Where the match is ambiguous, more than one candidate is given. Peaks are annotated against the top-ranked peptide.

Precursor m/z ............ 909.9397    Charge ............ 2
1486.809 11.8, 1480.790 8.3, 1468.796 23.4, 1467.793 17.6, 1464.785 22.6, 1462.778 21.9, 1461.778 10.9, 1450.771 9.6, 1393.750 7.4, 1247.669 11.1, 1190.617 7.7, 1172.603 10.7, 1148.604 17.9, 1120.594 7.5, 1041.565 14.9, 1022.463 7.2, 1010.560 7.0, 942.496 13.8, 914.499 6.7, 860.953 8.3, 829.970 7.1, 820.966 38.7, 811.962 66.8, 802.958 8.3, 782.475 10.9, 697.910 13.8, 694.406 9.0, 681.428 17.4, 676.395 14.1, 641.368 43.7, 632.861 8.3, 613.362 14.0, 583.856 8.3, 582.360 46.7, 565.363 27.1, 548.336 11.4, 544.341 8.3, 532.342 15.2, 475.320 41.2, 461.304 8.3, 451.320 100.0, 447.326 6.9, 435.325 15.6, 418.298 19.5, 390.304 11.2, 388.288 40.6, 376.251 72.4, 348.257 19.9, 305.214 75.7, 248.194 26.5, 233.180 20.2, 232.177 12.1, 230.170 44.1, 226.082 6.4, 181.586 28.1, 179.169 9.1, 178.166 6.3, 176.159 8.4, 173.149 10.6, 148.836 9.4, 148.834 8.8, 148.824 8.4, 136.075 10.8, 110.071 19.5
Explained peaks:
mz,ion
451.32,y1 +K[TMTpro]
582.36,y2 +M
681.43,y3 +V
782.48,y4 +T
1010.56,y6 +NN
376.25,b1 +[TMTpro]-A
475.32,b2 +V
544.34,b3-H3PO4
348.26,a1
447.33,a2
860.95,prec-H3PO4^2+
305.21,whole tag
Rank 1: [TMTpro]-AVS[Phospho]S[Phospho]NNTVMK[TMTpro] [very strong, 99%]
Mods: a TMTpro tag on the N-terminus, phosphorylation on S3, phosphorylation on S4 and a TMTpro tag on K10
Mass error: +0.2 ppm
Matched intensity: 33%
Bonds covered: 7 of 9
Source protein: Polyadenylate-binding protein-interacting protein 1, putative (PF3D7_1107300, Q8IIS9)
Protein positions: 1941-1950
Species: Plasmodium falciparum
Residues the ladder does not order: none

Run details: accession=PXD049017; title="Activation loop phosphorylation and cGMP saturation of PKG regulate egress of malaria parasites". Sample: Plasmodium falciparum 3D7. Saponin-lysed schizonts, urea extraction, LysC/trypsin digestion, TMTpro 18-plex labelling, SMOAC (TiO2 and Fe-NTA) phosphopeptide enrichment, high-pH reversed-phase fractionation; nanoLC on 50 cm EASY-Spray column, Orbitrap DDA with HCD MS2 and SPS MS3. The sample: strain: 3D7; material: schizonts; treatment: compound 2 for 2 h then washout for 15 min; extract: phosphopeptides (SMOAC TiO2 and Fe-NTA), high pH reversed-phase fraction; tmt mix: PKG-GFP control, pkg T695A and pkg T695E lines (rapamycin treated), 3 biological x 2 technical replicates; fraction: 4. The digestion used trypsin. MS/MS on Orbitrap Eclipse, fragmentation by HCD.